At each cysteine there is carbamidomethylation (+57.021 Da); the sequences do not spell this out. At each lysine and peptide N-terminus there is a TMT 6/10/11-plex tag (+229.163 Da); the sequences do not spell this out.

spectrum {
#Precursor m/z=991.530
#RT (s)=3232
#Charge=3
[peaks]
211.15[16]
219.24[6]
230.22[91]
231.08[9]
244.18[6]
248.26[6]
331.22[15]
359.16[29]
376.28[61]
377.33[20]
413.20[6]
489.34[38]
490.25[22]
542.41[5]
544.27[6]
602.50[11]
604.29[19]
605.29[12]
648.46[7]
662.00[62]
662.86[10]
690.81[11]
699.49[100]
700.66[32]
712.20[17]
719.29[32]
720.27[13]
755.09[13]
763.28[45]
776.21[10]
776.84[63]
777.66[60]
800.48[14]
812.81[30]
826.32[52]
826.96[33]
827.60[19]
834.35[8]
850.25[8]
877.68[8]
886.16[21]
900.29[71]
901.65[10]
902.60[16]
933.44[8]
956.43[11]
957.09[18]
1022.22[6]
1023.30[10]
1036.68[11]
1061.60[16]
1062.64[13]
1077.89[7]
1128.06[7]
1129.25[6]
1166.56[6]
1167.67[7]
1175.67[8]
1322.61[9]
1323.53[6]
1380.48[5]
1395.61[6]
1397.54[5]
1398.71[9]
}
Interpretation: EMNDMKDTEVFICTTPLLK
Confidence: 0.99
Other candidates: none
Formula: C122[13C]12H221N26[15N]3O39S3
Calculated monoisotopic mass: 2971.5677 Da
Bonds covered: 15 of 18
Observed mass: 2971.568 Da
Residues the ladder does not order: M2-N3, K6-D7, V10-F11
Fragment matches: a1 331.22 | b1 359.16 | y1 376.28 | y1 13C 377.33 | y2 489.34 | y3 602.50 | b3 604.29 | y4 699.49 | y4 13C 700.66 | b8^2 712.20 | b4 719.29 | b4 13C 720.27 | b9^2 776.84 | y5 800.48 | b10^2 or y12^2 826.32 | b5 850.25 | b11^2 900.29 | y6 901.65 | b12^2 956.43 | b13^2 1036.68 | y7 1061.60 | y7 13C 1062.64 | b7 1322.61 | b7 13C 1323.53 | a8 1395.61

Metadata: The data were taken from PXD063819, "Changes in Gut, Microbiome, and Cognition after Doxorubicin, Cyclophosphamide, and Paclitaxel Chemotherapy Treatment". Derived from Mus musculus. Proteolysis was carried out with trypsin. The peptides were measured on Orbitrap Eclipse. Fragments were measured at unit resolution, so match them within 0.5 m/z.